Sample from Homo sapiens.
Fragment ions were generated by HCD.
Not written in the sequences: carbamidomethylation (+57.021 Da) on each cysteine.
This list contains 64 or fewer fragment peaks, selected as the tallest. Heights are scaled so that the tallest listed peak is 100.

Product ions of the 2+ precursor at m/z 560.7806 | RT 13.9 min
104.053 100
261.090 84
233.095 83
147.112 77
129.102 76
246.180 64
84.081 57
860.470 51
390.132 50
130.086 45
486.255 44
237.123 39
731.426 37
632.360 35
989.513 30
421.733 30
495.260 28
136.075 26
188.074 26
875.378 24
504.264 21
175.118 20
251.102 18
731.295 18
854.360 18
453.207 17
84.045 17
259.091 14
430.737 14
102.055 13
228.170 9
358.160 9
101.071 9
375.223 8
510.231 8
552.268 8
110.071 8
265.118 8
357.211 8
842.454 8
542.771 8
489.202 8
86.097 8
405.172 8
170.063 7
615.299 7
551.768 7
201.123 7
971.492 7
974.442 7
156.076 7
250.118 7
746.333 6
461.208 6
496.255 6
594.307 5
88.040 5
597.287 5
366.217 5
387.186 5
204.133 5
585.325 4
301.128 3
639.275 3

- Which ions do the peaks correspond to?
  y1 = 147.11, y2 = 246.18, y3 = 375.22, y4 = 504.26, y5 = 632.36, y6 = 731.43, y6^2 = 366.22, y7 = 860.47, y7^2 = 430.74, y8 = 989.51, y8^2 = 495.26, b2 = 261.09, b3 = 390.13, b4 = 489.20, b6 = 746.33, b7 = 875.38, b8 = 974.44, y1-H2O = 129.10, y1-NH3 = 130.09, y2-H2O = 228.17, y3-H2O = 357.21, y4-H2O = 486.26, y7-H2O = 842.45, y7-H2O^2 = 421.73, y8-H2O = 971.49, a2 = 233.10, a4 = 461.21, p-NH3^2 = 552.27, EE internal = 259.09, EEV internal = 358.16, KEE internal = 387.19, imm. E-H2O = 84.05, imm. K-NH3 = 84.08, imm. E = 102.06, imm. M = 104.05

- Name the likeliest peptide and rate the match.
  MEEVKEEVK
Confidence: confident

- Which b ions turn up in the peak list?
  b2, b3, b4, b6, b7 and b8.

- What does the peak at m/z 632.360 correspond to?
  m/z 632.360: y5, the last 5 residues (KEEVK), charge 1+.

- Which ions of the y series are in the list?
  y1, y2, y3, y4, y5, y6, y7 and y8.

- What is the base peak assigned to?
  The peak at m/z 104.053 comes from imm. M, that is, the immonium ion of methionine.